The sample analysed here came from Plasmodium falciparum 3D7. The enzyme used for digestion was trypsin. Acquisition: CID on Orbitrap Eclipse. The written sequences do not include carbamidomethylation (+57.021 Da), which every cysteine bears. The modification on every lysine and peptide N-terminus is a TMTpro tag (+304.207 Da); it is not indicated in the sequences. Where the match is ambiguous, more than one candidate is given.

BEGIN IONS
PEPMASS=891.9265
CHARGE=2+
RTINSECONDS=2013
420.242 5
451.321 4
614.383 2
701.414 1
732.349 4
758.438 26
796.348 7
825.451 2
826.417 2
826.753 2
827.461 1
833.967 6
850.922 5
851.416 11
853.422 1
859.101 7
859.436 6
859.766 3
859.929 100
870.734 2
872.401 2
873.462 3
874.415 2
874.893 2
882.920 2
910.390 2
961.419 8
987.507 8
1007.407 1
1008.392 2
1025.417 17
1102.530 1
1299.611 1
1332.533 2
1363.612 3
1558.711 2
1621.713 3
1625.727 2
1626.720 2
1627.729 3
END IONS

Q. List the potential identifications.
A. DNM[+15.9949]DNN[+0.9840]GSYK [99%]

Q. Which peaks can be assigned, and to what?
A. 451.321 -> y1 | 614.383 -> y2 | 701.414 -> y3 | 758.438 -> y4 | 873.462 -> y5 | 987.507 -> y6 | 1102.530 -> y7 | 1363.612 -> y9 | 420.242 -> b1 | 796.348 -> b4 | 910.390 -> b5 | 1025.417 -> b6 | 1332.533 -> b9 | 1299.611 -> y9-CH4SO | 732.349 -> b4-CH4SO | 961.419 -> b6-CH4SO | 1007.407 -> b6-H2O | 1008.392 -> b6-NH3 | 859.929 -> precursor-CH4SO^2 | 882.920 -> precursor-H2O^2

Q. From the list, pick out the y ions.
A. y1, y2, y3, y4, y5, y6, y7 and y9.

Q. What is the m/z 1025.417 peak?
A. What appears at m/z 1025.417 is b6, namely the first 6 residues (DNMDNN), charge 1+.

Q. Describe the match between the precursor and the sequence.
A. Error -0.2 ppm vs. calculated m/z 891.9266.